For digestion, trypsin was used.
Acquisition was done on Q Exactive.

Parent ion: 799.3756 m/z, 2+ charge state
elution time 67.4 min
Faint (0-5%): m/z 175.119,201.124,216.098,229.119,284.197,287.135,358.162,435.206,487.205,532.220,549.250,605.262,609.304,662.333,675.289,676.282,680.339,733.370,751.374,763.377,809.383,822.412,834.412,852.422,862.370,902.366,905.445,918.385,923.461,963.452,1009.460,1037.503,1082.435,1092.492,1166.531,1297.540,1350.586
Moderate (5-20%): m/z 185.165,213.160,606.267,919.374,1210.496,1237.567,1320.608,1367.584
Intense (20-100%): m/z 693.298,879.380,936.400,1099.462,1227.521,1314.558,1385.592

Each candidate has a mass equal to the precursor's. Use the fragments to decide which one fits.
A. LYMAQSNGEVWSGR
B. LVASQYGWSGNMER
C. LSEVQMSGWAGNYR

Best fit: B

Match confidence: 99%
Fragment ions: 175.119 [y1] | 185.165 [a2] | 213.160 [b2] | 216.098 [internal SQ] | 284.197 [b3] | 287.135 [y2-NH3] | 435.206 [y3] | 532.220 [y4-NH3] | 549.250 [y4] | 605.262 [y10-H2O 2+] | 606.267 [y5] | 675.289 [y6-H2O] | 693.298 [y6] | 879.380 [y7] | 905.445 [b8] | 918.385 [y8-H2O] | 919.374 [y8-NH3] | 936.400 [y8] | 1082.435 [y9-NH3] | 1099.462 [y9] | 1210.496 [y10-NH3] | 1227.521 [y10] | 1314.558 [y11] | 1367.584 [y12-H2O] | 1385.592 [y12]